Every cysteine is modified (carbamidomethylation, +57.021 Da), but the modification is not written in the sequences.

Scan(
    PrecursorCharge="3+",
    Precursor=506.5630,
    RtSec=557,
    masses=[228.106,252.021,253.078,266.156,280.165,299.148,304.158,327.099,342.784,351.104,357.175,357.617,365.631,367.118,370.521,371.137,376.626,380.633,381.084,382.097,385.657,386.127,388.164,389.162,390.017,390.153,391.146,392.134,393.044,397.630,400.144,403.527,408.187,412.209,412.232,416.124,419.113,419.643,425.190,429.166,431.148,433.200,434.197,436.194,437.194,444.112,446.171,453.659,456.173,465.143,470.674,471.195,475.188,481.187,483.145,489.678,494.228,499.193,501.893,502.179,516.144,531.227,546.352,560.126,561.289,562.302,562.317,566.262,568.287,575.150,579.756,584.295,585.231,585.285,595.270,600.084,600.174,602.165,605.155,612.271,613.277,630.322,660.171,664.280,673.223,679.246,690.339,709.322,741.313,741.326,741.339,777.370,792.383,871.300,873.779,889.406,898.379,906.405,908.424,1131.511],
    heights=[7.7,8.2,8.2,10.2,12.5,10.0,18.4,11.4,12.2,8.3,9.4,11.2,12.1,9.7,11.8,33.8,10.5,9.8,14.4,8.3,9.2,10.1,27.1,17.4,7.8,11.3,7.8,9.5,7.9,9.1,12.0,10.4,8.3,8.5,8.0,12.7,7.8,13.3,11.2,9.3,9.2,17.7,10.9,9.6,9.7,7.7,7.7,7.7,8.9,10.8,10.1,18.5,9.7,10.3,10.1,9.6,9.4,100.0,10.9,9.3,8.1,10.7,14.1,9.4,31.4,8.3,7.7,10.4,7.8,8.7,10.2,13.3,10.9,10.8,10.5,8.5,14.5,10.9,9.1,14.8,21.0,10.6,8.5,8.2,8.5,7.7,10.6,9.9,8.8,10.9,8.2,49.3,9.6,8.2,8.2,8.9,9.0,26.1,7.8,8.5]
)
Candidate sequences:
1) CLD(-18.01)QLESEKEER [0.85]
Molecular formula: C61H100N18O25S
Bonds covered: 8 of 11
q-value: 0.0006
Order not fixed by the main ion series: C1-D3, E11-R12
Assignments:
ion	m/z
y2	304.16
y3	433.20
y4	561.29
y5	690.34
y6	777.37
y7	906.41
b3	371.14
b4	499.19
b5	612.27
b6	741.33
y7-NH3	889.41
b4-H2O	481.19
a4	471.20

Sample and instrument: Conditions of this sample: organism: Macaca fascicularis; material: sperm. Protease used: trypsin. The instrument in this experiment was timsTOF Pro.